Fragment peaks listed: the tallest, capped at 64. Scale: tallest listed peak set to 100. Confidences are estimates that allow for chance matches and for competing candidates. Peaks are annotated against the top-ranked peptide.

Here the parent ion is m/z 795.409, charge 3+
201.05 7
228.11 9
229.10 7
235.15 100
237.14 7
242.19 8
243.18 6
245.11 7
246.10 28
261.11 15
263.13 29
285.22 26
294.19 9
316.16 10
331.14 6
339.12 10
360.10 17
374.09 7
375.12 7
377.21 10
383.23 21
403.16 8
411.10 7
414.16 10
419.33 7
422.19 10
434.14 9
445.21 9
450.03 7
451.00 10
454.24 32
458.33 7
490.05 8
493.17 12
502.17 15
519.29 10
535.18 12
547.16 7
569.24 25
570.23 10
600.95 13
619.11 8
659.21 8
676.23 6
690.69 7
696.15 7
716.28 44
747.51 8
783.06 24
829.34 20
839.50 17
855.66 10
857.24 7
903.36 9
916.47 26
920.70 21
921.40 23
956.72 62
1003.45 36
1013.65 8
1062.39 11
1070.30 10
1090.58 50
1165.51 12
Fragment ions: 419.33: y6^2+ | 619.11: y10^2+ | 747.51: y13^2+ +LGS | 783.06: y14^2+ +A | 839.50: y15^2+ +I | 921.40: y16^2+ +Y | 956.72: y17^2+ +A | 1070.30: y19^2+ +NI | 246.10: b2 +MN | 360.10: b3 +N | 434.14: y3-17 | 228.11: b2-18 | 445.21: a4
Possible sequences:
1) MNNIAYIALGSNIGDRETYLR (99%)
Mods: none
Molecular formula: C103H166N30O33S
Bond coverage: 9 of 20
Protein: 2-amino-4-hydroxy-6-hydroxymethyldihydropteridine pyrophosphokinase (folK, P29252)
Location: 1-21
Residues whose order the peaks leave open: M1-N2, L9-S11, N12-D15, R16-R21

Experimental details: This sample is of Bacillus subtilis subsp. subtilis NCIB 3610 = ATCC 6051 = DSM 10 origin. Sample conditions: strain: NCIB 3610; material: pellicle biofilm cells; time: 32 h. The proteins had been digested by trypsin. Ion dissociation was performed by HCD. Fragment masses are of low resolution, good to about 0.5 m/z.